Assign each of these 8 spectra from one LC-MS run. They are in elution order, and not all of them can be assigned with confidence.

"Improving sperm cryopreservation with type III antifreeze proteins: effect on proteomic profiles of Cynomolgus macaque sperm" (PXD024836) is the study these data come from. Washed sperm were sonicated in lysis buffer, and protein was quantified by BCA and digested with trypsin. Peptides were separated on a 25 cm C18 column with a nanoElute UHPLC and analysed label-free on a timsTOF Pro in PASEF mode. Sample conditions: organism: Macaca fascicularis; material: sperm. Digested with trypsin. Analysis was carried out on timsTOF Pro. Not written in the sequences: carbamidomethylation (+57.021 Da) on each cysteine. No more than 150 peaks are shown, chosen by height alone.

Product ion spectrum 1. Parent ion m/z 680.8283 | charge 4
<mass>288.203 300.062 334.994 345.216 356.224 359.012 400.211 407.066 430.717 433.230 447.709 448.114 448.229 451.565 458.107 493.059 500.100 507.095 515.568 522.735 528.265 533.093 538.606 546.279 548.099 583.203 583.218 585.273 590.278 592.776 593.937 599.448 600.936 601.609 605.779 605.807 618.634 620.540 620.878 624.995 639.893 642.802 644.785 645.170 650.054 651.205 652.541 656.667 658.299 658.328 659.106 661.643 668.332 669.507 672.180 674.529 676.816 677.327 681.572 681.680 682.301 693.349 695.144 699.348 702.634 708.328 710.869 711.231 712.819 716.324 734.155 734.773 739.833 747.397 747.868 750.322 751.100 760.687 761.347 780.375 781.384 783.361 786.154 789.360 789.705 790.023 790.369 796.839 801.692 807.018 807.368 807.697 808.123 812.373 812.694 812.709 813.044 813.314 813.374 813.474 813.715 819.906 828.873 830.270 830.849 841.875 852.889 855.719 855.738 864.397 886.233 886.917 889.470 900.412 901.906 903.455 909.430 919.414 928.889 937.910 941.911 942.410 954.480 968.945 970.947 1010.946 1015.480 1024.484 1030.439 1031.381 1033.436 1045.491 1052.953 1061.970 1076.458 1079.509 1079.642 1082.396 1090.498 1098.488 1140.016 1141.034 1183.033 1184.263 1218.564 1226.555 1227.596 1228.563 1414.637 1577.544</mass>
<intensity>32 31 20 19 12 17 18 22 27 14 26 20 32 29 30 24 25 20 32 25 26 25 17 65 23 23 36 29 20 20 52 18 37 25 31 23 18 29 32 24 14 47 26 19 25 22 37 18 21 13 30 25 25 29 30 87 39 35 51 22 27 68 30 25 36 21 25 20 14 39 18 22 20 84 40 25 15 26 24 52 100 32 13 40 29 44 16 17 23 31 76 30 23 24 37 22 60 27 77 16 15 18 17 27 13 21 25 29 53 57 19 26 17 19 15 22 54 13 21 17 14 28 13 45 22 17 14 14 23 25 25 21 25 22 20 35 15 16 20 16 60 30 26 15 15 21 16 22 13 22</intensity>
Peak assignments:
y2	288.20
y4	546.28
y5	693.35
y6	780.38
y9	1079.51
y10	1226.56
y15++	900.41
y16++	968.95
y21++	1183.03
y22++	1218.56
y22+++	812.69
b3	356.22
b14++	747.87
b18++	970.95
y3-NH3	400.21
y4-H2O	528.27
y18-NH3++	1052.95
b9-H2O	903.46
Ranking:
* LK(+43.01)ASGVGQHHNAHNFGNQSFEELR (0.35)

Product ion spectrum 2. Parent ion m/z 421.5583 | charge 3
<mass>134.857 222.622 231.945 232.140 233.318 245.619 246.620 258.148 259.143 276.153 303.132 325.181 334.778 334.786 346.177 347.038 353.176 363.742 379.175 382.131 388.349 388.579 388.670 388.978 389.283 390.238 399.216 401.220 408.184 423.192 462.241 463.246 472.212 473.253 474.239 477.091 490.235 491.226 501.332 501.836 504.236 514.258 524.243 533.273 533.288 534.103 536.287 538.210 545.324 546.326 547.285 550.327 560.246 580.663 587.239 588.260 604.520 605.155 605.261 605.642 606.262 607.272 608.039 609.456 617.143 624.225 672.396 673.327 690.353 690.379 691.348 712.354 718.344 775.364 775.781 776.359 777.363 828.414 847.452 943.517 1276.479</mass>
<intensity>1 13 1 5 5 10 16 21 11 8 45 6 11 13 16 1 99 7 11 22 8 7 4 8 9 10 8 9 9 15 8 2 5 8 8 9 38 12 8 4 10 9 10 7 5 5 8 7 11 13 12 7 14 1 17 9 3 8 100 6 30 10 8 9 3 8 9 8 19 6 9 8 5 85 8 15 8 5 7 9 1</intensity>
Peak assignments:
y2	276.15
y5	545.32
b5	605.26
b5++	303.13
b6	718.34
b7	775.36
b3-H2O	353.18
b4-H2O	490.24
b4-H2O++	245.62
a6	690.35
b5 isotope	606.26
Ranking:
* QLEHD(-18.01)IGVIEK (0.55)
* QLE(-18.01)HDIGVIEK (0.20)
Positional isomers that this scan does not fully resolve.

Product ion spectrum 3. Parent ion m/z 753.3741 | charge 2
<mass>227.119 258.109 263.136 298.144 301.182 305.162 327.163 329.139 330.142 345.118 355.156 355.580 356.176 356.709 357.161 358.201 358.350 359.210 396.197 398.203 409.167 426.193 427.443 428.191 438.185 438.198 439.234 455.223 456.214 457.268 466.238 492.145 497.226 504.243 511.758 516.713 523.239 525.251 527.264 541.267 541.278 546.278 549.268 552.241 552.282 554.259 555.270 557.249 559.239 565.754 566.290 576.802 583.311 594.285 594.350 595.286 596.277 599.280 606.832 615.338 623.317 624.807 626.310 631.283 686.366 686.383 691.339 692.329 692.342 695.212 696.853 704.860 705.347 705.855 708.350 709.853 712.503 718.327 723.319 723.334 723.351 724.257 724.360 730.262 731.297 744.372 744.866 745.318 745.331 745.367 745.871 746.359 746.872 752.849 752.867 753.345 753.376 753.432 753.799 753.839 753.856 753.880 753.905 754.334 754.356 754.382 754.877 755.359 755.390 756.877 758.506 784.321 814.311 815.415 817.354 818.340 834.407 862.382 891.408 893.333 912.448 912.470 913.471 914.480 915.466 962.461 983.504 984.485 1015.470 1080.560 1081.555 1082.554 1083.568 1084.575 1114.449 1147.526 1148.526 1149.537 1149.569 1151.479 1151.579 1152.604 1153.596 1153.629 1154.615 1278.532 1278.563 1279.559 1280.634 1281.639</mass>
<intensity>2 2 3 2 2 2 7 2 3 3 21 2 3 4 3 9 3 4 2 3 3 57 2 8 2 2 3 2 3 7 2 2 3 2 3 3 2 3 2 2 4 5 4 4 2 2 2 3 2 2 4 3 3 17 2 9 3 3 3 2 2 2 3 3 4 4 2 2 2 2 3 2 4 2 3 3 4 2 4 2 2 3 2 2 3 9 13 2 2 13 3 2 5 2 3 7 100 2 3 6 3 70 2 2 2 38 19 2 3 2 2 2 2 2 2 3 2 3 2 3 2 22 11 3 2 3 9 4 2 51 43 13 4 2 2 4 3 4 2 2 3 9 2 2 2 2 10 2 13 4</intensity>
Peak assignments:
y3	301.18
y4	358.20
y5	457.27
y7	615.34
y8	686.38
y9	815.42
y10	912.47
y11	983.50
y12	1080.56
y13	1151.58
y14	1280.63
y15++	704.86
b3	355.16
b4	426.19
b5	523.24
b6	594.29
b7	691.34
b9	891.41
b4-NH3	409.17
a3	327.16
a6	566.29
precursor-H2O++	744.37
precursor-NH3++	744.87
precursor++	753.38
internal QEA	329.14
internal PEASAV	555.27
b6 isotope	595.29
b7 isotope	692.34
precursor-NH3++ isotope	745.37
precursor-NH3++ 2nd isotope	745.87
y10 isotope	913.47
y10 2nd isotope	914.48
y12 isotope	1081.56
y12 2nd isotope	1082.55
y14 isotope	1281.64
Ranking:
* PQEAPAPEASAVGGPK (0.99)
Formula: C65H104N18O23 | Cleavages seen: 12 of 15 | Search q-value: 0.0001 | Termini: one end was not made by the enzyme

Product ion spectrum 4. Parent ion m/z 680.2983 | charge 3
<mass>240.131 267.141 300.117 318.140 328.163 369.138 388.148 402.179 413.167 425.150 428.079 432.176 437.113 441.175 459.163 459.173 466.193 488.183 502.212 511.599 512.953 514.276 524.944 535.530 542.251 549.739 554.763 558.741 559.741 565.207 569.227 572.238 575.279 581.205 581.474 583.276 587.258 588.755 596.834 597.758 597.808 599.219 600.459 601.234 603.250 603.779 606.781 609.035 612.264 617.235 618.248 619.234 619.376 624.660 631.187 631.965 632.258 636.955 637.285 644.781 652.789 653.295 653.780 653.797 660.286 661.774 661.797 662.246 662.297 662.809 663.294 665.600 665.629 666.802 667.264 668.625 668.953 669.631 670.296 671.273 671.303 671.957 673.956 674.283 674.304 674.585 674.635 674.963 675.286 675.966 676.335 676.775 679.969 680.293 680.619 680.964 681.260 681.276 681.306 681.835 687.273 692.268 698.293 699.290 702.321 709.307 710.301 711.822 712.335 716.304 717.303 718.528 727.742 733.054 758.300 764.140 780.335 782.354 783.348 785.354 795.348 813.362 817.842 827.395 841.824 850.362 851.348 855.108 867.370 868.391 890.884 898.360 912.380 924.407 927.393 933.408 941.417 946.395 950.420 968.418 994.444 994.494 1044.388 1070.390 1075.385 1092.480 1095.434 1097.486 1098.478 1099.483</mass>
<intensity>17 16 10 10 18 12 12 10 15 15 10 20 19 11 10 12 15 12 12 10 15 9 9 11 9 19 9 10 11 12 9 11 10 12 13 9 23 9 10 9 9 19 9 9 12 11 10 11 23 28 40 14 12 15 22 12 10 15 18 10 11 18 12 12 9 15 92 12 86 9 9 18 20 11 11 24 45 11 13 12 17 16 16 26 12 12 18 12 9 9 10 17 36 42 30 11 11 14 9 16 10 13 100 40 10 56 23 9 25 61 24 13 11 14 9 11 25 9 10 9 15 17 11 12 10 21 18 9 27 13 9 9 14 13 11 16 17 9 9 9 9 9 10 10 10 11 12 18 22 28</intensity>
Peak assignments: none
Ranking: no reliable match

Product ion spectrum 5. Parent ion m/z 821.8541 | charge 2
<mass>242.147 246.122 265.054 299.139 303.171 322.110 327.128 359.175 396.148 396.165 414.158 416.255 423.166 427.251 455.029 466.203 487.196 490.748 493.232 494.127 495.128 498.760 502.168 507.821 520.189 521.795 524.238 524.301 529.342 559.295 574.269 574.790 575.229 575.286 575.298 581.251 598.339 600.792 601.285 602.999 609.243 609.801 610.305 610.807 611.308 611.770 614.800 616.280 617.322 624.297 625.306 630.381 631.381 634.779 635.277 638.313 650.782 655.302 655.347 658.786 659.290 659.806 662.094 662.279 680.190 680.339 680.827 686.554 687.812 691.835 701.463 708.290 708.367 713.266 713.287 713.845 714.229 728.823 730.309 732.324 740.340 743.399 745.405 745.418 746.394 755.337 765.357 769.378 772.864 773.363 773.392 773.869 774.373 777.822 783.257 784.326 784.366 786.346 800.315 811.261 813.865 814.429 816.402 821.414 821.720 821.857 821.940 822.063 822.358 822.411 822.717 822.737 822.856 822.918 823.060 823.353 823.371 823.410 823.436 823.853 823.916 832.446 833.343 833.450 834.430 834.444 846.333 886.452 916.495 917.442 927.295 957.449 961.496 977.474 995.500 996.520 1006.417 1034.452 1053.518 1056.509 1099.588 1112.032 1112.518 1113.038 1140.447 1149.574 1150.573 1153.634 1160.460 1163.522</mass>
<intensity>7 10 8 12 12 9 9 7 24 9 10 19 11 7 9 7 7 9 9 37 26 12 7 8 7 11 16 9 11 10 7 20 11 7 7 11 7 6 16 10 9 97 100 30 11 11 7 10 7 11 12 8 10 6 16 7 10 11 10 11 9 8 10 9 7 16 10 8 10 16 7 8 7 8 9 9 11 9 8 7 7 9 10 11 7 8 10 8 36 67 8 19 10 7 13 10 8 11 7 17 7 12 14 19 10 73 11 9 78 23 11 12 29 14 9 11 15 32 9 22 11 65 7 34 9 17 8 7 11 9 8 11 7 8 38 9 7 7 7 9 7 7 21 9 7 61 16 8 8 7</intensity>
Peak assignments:
y2	303.17
y3	416.26
y4	529.34
y5	630.38
y6	745.42
y7	832.45
y8	995.50
y10	1149.57
y11++	658.79
y12++	740.34
b2	327.13
b3	494.13
b6	811.26
y7-H2O	814.43
y8-H2O	977.47
y11-H3PO4++	609.80
b3-H3PO4	396.15
b6-H3PO4	713.29
b7-H3PO4	800.32
a2	299.14
precursor-H3PO4++	772.86
b3 isotope	495.13
y11-H3PO4++ isotope	610.31
y11-H3PO4++ 2nd isotope	610.81
y11-H3PO4++ 3rd isotope	611.31
y11++ isotope	659.29
precursor-H3PO4++ isotope	773.36
precursor-H3PO4++ 2nd isotope	773.87
precursor-H3PO4++ 3rd isotope	774.37
y7 isotope	833.45
y10 isotope	1150.57
Ranking:
* YYS(+79.97)PGYSDTLLQR (0.99)
Formula: C71H104N17O26P | Cleavages seen: 10 of 12 | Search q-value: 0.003

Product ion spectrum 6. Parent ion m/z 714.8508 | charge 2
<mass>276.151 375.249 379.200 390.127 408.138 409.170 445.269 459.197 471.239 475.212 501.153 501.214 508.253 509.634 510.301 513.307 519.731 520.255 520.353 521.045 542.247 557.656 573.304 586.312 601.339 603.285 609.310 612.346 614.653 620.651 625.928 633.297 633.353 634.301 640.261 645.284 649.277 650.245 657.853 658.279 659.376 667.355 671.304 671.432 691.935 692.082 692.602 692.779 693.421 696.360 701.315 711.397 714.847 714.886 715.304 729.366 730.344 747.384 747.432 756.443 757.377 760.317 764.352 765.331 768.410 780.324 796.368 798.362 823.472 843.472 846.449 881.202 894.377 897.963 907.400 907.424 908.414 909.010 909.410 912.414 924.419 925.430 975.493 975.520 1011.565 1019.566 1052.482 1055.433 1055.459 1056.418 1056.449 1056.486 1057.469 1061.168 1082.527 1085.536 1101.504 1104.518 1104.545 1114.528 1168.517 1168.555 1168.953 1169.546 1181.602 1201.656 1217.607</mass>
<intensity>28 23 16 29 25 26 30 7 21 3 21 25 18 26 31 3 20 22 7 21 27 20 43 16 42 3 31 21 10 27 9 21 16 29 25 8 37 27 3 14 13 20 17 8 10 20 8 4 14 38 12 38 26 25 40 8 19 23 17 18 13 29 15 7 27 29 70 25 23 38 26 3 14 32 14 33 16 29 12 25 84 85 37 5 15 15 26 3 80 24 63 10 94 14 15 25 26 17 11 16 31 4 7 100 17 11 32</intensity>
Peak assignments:
y2	276.15
y5	633.30
y6	796.37
y7	924.42
y8	1055.46
y9	1168.56
b5	633.35
y7-NH3	907.40
y8-NH3++	519.73
precursor++	714.85
y7 isotope	925.43
Ranking:
* FLLMQYDELEK (0.80)

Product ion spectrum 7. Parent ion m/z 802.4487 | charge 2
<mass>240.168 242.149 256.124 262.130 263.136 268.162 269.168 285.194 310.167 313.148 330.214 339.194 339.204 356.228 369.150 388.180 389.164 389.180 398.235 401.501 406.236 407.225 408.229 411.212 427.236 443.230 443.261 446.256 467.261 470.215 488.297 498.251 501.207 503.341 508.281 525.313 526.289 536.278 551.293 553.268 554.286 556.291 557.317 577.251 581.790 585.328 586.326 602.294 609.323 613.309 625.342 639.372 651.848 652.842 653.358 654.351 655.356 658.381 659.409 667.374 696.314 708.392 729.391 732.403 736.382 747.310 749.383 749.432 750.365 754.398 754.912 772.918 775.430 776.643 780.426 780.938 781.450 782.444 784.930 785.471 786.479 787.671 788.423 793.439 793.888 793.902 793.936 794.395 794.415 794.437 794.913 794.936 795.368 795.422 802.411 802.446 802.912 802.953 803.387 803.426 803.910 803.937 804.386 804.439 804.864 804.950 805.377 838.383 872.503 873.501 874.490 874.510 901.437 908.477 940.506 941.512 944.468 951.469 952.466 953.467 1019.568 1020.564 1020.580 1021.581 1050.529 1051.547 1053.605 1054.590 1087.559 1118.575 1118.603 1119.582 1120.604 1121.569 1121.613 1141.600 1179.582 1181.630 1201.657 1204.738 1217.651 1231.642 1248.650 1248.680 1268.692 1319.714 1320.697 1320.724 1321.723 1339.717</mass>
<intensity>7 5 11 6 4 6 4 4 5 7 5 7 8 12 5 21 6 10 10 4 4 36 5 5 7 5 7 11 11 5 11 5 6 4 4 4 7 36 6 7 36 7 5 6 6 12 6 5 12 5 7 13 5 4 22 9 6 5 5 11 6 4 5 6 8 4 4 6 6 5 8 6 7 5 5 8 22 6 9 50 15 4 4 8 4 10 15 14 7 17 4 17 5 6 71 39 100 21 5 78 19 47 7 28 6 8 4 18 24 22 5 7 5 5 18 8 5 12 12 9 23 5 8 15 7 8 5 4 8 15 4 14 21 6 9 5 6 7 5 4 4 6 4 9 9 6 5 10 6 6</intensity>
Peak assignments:
y4	488.30
y7	785.47
y8	872.50
y9	1019.57
y10	1120.60
y11	1248.68
y12	1319.71
b2	285.19
b3	356.23
b5	585.33
b6	732.40
b11	1231.64
b13++	729.39
y12-NH3++	651.85
y13-NH3++	708.39
b2-NH3	268.16
b3-NH3	339.20
b4-NH3	467.26
precursor-H2O++	793.44
precursor-NH3++	793.94
precursor++	802.45
internal PSIDIL	639.37
y7 isotope	786.48
precursor-NH3++ isotope	794.44
precursor-NH3++ 2nd isotope	794.94
precursor++ isotope	802.95
y8 isotope	873.50
y8 2nd isotope	874.51
y9 isotope	1020.56
y9 isotope	1020.58
y10 isotope	1121.61
y12 isotope	1320.72
y12 2nd isotope	1321.72
Ranking:
* K(+43.01)LAQTFSPSIDILK (0.90)
Formula: C73H122N18O22 | Cleavages seen: 9 of 13

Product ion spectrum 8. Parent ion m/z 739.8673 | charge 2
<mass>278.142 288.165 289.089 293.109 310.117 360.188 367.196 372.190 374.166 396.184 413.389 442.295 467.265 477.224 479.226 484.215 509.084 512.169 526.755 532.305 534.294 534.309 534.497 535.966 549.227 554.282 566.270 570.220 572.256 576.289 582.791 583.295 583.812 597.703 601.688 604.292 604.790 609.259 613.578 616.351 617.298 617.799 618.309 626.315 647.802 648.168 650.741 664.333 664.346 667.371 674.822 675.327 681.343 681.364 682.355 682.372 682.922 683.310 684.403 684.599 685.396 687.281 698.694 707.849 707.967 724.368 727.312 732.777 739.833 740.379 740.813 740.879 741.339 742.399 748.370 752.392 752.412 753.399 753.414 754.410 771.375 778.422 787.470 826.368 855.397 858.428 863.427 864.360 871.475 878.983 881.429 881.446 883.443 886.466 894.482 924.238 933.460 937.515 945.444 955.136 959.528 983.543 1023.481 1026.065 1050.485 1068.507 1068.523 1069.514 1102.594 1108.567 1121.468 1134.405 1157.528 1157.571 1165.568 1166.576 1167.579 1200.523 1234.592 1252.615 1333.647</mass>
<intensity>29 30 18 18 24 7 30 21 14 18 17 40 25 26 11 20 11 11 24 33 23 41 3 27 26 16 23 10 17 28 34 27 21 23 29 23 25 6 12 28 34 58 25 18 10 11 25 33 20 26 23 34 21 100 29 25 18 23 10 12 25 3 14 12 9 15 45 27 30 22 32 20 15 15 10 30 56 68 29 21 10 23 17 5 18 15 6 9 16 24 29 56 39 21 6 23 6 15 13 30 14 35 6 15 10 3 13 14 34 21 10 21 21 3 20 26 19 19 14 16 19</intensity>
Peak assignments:
y4	534.31
y5	681.36
y6	752.41
y7	881.45
y9++	582.79
y10++	626.32
b8	945.44
y5-NH3	664.35
y7-H2O	863.43
y8-NH3	1050.49
y10-NH3	1234.59
y10-H2O++	617.30
y10-NH3++	617.80
y11-NH3++	674.82
internal PVY	360.19
internal PWEA	484.22
y9++ isotope	583.30
y11-NH3++ isotope	675.33
y5 isotope	682.37
y6 isotope	753.41
Ranking:
* LNSPWEAFPVYR (0.99)
Formula: C71H99N17O18 | Cleavages seen: 6 of 11 | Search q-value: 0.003 | Termini: one end was not made by the enzyme